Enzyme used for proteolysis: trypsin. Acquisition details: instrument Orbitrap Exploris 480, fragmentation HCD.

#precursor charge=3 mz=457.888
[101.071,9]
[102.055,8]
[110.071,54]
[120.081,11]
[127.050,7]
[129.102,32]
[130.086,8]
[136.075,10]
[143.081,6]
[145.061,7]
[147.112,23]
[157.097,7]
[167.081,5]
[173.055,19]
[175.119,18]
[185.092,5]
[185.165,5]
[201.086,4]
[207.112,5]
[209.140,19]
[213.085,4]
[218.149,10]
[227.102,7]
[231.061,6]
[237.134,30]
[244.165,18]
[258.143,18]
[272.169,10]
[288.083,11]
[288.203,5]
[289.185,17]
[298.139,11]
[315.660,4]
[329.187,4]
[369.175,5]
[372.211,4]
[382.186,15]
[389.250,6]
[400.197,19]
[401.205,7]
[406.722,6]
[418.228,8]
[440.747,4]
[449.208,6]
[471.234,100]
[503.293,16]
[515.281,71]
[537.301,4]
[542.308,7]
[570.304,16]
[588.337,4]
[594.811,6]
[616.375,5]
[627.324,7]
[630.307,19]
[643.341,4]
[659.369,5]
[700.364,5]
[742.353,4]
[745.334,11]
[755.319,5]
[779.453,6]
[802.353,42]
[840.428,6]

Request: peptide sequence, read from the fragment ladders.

Precursor m/z 457.888, charge 3+, neutral mass 1370.642 Da.

Reading from the C-terminal end, the y series starts at water plus a proton (19.018):
y1 147.112: +128.094 = K
y2 218.149: +71.037 = A
y3 289.185: +71.036 = A
y4 418.228: +129.043 = E
y5 515.281: +97.053 = P
y6 630.307: +115.026 = D
y7 745.334: +115.027 = D
y8 802.353: +57.019 = G
The gap from the last y ion to the whole peptide (MH+) is 569.30, which corresponds to an unread stretch

b series read N-terminus first; origin at a proton (1.007):
b2 237.134: +236.127 = a gap, perhaps H + V
b3 400.197: +163.063 = Y
b4 471.234: +71.037 = A
b5 570.304: +99.070 = V
b6 627.324: +57.020 = G
b7 742.353: +115.029 = D

Putting the steps together: [gap 236.127]YAVGDDPEAAK. This is not a full sequence.

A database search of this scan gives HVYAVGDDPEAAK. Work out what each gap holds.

236.127: HV, 236.127 by calculation
The whole peptide comes to 1370.647 Da, against 1370.642 measured.

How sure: 99%
Labelled peaks: 102.055 [imm. E]; 110.071 [imm. H]; 129.102 [y1-18]; 130.086 [y1-17]; 136.075 [imm. Y]; 143.081 [int. AA]; 145.061 [int. GD-28]; 147.112 [y1]; 157.097 [int. VG]; 173.055 [int. GD]; 185.092 [int. DP-28]; 201.086 [int. EA]; 209.140 [a2]; 213.085 [int. DP]; 218.149 [y2]; 227.102 [int. PE]; 231.061 [int. DD]; 237.134 [b2]; 258.143 [y5(2+)]; 288.083 [int. GDD]; 289.185 [y3]; 298.139 [int. PEA]; 315.660 [y6(2+)]; 369.175 [int. PEAA]; 382.186 [b3-18]; 400.197 [b3]; 401.205 [y4-17]; 418.228 [y4]; 471.234 [b4]; 515.281 [y5]; 542.308 [a5]; 570.304 [b5]; 627.324 [b6]; 630.307 [y6]; 742.353 [b7]; 745.334 [y7]; 802.353 [y8]